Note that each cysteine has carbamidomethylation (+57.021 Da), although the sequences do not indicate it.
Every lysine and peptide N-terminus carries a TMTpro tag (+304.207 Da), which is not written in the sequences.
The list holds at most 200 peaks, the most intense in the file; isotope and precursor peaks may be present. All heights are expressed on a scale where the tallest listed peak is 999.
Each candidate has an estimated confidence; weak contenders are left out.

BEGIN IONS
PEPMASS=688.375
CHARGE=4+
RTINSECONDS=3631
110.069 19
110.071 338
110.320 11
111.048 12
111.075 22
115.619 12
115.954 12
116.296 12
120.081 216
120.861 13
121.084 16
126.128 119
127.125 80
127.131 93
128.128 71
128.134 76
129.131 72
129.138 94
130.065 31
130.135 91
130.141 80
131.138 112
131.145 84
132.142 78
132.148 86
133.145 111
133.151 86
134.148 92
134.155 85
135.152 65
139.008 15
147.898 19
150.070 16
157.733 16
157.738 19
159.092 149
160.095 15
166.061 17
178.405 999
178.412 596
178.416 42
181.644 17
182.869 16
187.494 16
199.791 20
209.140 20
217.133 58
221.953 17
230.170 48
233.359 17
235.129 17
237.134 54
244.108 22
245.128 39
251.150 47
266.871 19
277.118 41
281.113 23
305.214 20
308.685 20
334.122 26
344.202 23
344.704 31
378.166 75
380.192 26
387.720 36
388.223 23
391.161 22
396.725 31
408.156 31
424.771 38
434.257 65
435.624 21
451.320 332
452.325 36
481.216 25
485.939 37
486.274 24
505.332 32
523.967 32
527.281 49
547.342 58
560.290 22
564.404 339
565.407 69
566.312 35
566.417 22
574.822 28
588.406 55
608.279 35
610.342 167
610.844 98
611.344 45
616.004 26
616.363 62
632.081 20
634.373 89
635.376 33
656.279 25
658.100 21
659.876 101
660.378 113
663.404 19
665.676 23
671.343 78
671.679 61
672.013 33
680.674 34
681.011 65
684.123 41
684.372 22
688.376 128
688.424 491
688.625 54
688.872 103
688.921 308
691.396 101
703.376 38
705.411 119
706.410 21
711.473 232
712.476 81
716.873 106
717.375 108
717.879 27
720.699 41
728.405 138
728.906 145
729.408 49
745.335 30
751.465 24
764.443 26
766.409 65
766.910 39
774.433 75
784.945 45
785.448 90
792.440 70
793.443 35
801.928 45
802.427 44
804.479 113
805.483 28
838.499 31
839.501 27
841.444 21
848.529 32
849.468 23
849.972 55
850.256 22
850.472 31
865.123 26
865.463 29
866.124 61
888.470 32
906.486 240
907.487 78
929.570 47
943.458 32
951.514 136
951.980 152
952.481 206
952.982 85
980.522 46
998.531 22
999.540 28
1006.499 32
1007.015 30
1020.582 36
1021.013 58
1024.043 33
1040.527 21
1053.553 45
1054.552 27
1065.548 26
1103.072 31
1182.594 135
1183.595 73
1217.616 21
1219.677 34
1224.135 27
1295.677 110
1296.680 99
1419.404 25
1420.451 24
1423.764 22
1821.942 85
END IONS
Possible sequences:
1) ELSASNFELHVAQGDHFIK (99%)
Modifications: only the fixed ones
Formula: C112[13C]14H194N28[15N]4O36
Monoisotopic mass: 2749.4685 Da
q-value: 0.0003
From protein: Thioredoxin domain-containing protein 5 (TXNDC5, Q8NBS9)
Residues: 193-211
Taxon: Homo sapiens
Neutral mass: 2749.471 Da
Specificity: one end was not made by the enzyme
Peaks accounted for:
imm H	110.071
imm H iso1	111.075
imm F	120.081
imm F iso1	121.084
reporter	126.128
reporter	127.125
reporter	127.131
reporter	128.128
reporter	128.134
reporter	129.131
reporter	129.138
reporter	130.135
reporter	130.141
reporter	131.138
reporter	131.145
reporter	132.142
reporter	132.148
reporter	133.145
reporter	133.151
reporter	134.148
reporter	134.155
reporter	135.152
int(HV-CO)	209.140
int(HV)	237.134
int(LH)	251.150
int(FE)	277.118
tag ion	305.214
int(ELH)	380.192
int(NFE)	391.161
y4 2+	424.771
b1	434.257
y1	451.320
y1 iso1	452.325
y10 3+	485.939
y10 3+ iso1	486.274
b2	547.342
y2	564.404
y2 iso1	565.407
y7-NH3 2+	566.312
y7 2+	574.822
y8 2+	610.342
y8 2+ iso1	610.844
y8 2+ iso2	611.344
b3-H2O	616.363
b3	634.373
b3 iso1	635.376
y9 2+	659.876
y9 2+ iso1	660.378
b16 3+	680.674
b16 3+ iso1	681.011
prec-NH3 4+	684.123
prec-NH3 4+ iso1	684.372
prec 4+	688.376
prec 4+ iso1	688.625
prec 4+ iso2	688.872
b4	705.411
b4 iso1	706.410
y3	711.473
y3 iso1	712.476
b10 2+	716.873
b10 2+ iso1	717.375
b10 2+ iso2	717.879
y10 2+	728.405
y10 2+ iso1	728.906
y10 2+ iso2	729.408
a5	764.443
b11 2+	766.409
b11 2+ iso1	766.910
b5-H2O	774.433
y11 2+	784.945
b5	792.440
b5 iso1	793.443
b12 2+	801.928
b12 2+ iso1	802.427
y4	848.529
y12 2+	849.468
b6-H2O	888.470
b6	906.486
b6 iso1	907.487
b15-NH3 2+	943.458
b15 2+	951.980
b15 2+ iso1	952.481
b15 2+ iso2	952.982
y6	1020.582
b7	1053.553
b7 iso1	1054.552
b8	1182.594
b8 iso1	1183.595
y8	1219.677
b9	1295.677
b9 iso1	1296.680

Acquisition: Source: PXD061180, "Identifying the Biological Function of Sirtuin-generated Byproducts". The specimen is from Homo sapiens. Experimental condition: strain: HCT116; material: cell lysate; extract: soluble fraction after 48-58 °C heat gradient; multiplexed treatments: water control, O-acetyl-ADP-ribose, ADP-ribose, nicotinamide, NAD, AMP (1 mM each). Proteolytic enzyme: trypsin. Spectra were acquired by HCD fragmentation; the instrument was Orbitrap Fusion Lumos.